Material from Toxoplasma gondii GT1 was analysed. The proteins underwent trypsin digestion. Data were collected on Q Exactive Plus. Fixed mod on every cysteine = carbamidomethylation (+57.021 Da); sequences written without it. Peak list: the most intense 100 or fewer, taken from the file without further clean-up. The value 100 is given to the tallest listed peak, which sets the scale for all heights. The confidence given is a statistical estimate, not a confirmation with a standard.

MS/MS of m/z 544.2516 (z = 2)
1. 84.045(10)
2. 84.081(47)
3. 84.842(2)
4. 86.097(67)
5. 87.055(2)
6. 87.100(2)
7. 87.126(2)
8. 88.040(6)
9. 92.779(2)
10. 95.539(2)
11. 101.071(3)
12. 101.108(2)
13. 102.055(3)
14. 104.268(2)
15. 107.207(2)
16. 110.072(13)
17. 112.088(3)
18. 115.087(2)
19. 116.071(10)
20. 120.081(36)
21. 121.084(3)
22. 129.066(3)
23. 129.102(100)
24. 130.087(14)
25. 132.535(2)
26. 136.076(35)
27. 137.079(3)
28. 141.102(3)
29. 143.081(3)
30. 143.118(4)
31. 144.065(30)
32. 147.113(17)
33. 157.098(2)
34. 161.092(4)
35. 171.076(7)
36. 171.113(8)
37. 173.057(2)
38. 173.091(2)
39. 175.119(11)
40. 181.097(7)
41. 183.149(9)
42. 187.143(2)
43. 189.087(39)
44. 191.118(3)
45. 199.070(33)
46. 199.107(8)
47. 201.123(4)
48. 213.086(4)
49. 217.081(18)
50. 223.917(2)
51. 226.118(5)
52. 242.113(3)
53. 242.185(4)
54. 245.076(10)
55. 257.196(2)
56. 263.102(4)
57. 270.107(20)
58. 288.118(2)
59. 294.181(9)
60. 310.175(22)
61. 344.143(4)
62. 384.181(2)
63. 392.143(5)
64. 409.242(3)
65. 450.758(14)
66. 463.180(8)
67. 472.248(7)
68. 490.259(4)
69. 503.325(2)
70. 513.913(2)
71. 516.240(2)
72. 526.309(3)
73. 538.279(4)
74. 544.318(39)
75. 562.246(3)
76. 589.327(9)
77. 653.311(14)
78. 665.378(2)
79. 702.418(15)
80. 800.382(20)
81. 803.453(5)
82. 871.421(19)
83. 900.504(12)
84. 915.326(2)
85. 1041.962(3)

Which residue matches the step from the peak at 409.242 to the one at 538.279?
A gap of 129.037 fits glutamate (E), residue mass 129.043.

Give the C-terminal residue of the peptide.
Lysine, written K.

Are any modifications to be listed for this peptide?
No, there is none to report.

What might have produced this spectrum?
DTAFDEVYK 99%

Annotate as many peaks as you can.
mz,ion
84.045,imm. E-H2O
84.081,imm. K-NH3
88.040,a1
101.108,imm. K
102.055,imm. E
120.081,imm. F
121.084,imm. F 13C
129.102,y1-H2O
130.087,y1-NH3
136.076,imm. Y
137.079,imm. Y 13C
147.113,y1
189.087,a2
199.070,b2-H2O
217.081,b2
270.107,b3-H2O
288.118,b3
310.175,y2
344.143,int DEV
392.143,int FDE
409.242,y3
463.180,int AFDE
538.279,y4
653.311,y5
800.382,y6
871.421,y7

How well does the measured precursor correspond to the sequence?
+1.6 ppm, based on a calculated m/z of 544.2508.

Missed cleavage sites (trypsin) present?
The peptide contains none.

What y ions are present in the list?
y1, y2, y3, y4, y5, y6 and y7.

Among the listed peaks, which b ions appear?
b2 and b3.